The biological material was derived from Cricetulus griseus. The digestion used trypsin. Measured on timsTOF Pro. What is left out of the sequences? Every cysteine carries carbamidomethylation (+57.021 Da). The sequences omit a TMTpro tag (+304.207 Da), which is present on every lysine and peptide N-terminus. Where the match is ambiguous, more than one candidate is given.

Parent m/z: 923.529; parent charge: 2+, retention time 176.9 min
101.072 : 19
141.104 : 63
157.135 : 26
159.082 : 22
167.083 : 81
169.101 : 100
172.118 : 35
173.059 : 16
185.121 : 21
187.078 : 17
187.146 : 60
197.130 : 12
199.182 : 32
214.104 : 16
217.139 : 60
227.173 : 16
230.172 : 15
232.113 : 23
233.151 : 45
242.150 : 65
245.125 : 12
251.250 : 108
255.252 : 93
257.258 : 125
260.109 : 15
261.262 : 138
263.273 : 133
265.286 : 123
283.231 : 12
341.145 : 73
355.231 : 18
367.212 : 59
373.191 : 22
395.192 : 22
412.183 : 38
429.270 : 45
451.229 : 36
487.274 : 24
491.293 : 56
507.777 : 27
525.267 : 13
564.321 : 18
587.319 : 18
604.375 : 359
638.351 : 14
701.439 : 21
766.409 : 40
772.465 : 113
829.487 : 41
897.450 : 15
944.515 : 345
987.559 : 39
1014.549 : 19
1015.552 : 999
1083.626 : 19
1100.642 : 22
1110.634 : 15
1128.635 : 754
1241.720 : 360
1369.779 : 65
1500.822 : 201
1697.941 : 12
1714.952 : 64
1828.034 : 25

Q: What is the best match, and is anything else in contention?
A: WLPAGDALLQMITI
Confidence in the match: 0.99
Runners-up: none in contention

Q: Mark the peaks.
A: {"b7": 1015.552, "b8": 1128.635, "b9": 1241.720, "b2": 604.375, "b6": 944.515, "b11": 1500.822, "b4": 772.465, "internal PAGD": 341.145, "internal LQ": 242.150, "b10": 1369.779, "b13": 1714.952, "b1": 491.293, "y2": 233.151, "b5": 829.487, "a7": 987.559, "internal PAGDA": 412.183, "internal LL-CO": 199.182, "internal LQM": 373.191, "a8": 1100.642, "Q immonium": 101.072, "y5-H2O": 587.319, "internal LLQ": 355.231, "internal LL": 227.173, "b8-H2O": 1110.634, "internal PAGDAL": 525.267}

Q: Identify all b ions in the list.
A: b1, b2, b4, b5, b6, b7, b8, b9, b10, b11 and b13.